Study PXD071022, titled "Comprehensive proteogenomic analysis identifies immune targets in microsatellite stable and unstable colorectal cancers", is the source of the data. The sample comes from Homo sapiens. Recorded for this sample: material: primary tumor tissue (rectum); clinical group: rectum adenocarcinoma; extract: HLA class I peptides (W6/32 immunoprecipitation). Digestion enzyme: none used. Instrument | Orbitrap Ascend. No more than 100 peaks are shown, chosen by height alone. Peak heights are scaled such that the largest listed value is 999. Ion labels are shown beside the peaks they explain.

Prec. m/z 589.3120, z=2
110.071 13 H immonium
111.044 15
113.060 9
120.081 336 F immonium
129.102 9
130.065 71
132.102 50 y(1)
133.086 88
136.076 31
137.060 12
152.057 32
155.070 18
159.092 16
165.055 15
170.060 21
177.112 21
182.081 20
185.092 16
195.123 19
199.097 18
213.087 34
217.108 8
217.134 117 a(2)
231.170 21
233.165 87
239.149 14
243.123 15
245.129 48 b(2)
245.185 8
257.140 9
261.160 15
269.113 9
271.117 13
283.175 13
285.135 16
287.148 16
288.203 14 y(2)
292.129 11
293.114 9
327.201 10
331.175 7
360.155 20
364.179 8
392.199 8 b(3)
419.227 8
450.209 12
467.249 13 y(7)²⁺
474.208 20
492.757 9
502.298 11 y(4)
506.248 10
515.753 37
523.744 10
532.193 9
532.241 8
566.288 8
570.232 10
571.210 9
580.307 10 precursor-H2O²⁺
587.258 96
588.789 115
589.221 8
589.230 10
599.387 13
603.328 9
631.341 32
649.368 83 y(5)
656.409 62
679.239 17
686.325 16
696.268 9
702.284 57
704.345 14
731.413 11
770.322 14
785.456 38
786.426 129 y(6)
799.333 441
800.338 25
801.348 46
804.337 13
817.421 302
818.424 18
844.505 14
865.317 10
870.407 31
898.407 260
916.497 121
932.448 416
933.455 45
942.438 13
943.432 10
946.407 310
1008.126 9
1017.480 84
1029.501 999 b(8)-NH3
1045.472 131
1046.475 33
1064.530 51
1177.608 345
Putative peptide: FPFHFVDRL, 0.99
Mods: none; Error: +1.2 ppm; Cleavages seen: 6 of 8; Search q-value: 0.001; Protein's organism: Homo sapiens
Probable co-eluting peptide: FPDWREDVL (2+, m/z 588.79): 231.170 y(2); 360.155 b(3); 631.341 y(5); 817.421 y(6); 932.448 y(7); 946.407 b(7); 1045.472 b(8)